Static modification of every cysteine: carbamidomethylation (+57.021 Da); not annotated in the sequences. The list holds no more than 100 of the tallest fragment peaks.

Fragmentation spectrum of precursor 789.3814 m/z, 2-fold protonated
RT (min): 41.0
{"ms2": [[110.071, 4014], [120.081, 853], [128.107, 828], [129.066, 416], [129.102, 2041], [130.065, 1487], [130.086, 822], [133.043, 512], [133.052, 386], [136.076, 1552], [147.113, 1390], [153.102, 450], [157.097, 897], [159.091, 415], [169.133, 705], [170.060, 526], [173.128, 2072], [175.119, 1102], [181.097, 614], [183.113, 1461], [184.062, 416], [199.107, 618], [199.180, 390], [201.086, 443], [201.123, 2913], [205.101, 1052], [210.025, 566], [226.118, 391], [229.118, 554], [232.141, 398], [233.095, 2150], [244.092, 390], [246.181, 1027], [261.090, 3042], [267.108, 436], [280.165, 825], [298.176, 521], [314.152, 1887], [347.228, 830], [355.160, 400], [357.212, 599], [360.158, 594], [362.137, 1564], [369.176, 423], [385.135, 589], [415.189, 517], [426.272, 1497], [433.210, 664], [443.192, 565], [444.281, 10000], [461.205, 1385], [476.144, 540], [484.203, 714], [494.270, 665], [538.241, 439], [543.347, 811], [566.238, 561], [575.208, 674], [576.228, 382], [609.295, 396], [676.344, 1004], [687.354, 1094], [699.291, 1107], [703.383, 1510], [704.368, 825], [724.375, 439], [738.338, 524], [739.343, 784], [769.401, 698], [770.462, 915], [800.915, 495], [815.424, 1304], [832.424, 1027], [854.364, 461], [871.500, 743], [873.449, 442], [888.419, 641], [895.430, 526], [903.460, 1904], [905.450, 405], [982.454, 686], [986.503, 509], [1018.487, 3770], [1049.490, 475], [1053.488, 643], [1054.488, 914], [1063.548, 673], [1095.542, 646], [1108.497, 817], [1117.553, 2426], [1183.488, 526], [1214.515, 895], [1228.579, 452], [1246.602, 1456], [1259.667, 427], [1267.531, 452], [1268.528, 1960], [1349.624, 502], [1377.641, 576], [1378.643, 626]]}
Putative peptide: VTMEVDAECVPTVK
Est. probability: 99%
Modifications: only the fixed ones
Formula: C66H112N16O24S2
Calculated mass: 1576.7477 Da
Explained intensity: 47%
Cleavages seen: 12 of 13
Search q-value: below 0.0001
Precursor neutral mass: 1576.748 Da
Residues the ladder does not order: V1-T2
Peaks accounted for:
  444.28 y4
  1018.49 y9
  201.12 b2
  1117.55 y10
  173.13 a2
  129.10 y1-H2O
  903.46 y8
  314.15 b3-H2O
  362.14 internal-TME
  703.38 y6
  426.27 y4-H2O
  183.11 b2-H2O
  1246.60 y11
  147.11 y1
  461.21 b4
  246.18 y2
  832.42 y7
  347.23 y3
  280.17 internal-VPT-H2O
  130.09 y1-NH3
  543.35 y5
  433.21 a4
  1378.64 y12 13C
  360.16 internal-MEV
  1377.64 y12
  443.19 b4-H2O
  476.14 internal-DAEC
  298.18 internal-VPT
  133.04 Imm-C(cam)
  1228.58 y11-H2O

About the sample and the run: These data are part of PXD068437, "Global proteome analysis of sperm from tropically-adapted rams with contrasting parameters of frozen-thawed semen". Organism of origin: Ovis aries. The sample: strain: hair sheep. Enzymatic digestion was performed using trypsin. Measured on Q Exactive Plus.